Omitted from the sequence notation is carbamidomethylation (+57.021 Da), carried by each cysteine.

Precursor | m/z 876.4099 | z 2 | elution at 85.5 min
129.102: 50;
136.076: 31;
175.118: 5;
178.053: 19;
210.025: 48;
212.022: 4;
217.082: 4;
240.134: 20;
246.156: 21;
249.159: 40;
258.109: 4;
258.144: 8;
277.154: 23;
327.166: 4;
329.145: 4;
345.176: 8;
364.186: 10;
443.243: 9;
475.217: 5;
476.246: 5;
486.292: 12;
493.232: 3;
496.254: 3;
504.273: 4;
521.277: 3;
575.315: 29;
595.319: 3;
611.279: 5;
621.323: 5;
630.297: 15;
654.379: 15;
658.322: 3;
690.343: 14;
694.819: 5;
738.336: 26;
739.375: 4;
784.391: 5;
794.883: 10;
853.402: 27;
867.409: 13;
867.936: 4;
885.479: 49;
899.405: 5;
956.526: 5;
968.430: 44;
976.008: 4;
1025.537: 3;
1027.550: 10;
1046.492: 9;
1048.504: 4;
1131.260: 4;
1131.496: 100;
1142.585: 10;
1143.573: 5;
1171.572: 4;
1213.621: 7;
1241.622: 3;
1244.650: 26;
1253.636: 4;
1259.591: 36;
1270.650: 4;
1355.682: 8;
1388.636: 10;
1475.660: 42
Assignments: 175.118: y1, 246.156: y2, 476.246: y4, 575.315: y5, 690.343: y6, 853.402: y7, 968.430: y8, 1131.496: y9, 1259.591: y10, 630.297: y10^2, 1388.636: y11, 694.819: y11^2, 1475.660: y12, 738.336: y12^2, 794.883: y13^2, 277.154: b2, 364.186: b3, 493.232: b4, 621.323: b5, 784.391: b6, 899.405: b7, 475.217: b4-18, 249.159: a2, 867.409: prec-18^2, 217.082: int(SE), 327.166: int(SEK-18), 345.176: int(SEK), 136.076: imm(Y)
Peptide: YLSEKYDYDVTEAR
P(correct): 0.99
Elemental formula: C78H114N18O28; Calculated mass: 1750.8050 Da; Precursor mass error: +0.1 ppm; Bond coverage: 12 of 13; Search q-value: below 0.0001; Source protein: Eukaryotic translation elongation factor 2 (eEF2, P13060); Residues: 620-633; Organism: Drosophila melanogaster; Measured neutral mass: 1750.805 Da; Residues the ladder does not order: T11-E12
Likely co-fragmented peptide: EKLSSMPVGGGGAVAAADAAPAAAAGGDKK (3+), giving 258.144: b2, 504.273: y5, 885.479: y10, 1027.550: y12, 1142.585: y13, 1171.572: b13, 1213.621: y14, 1270.650: b14, 1355.682: y16

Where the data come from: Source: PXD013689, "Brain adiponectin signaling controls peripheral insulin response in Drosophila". The sample originates from Drosophila melanogaster. Experimental condition: material: whole larvae lysate; extract: anti-Myc immunoprecipitation. Proteins were subjected to digestion with trypsin. Analysis was carried out on Q Exactive.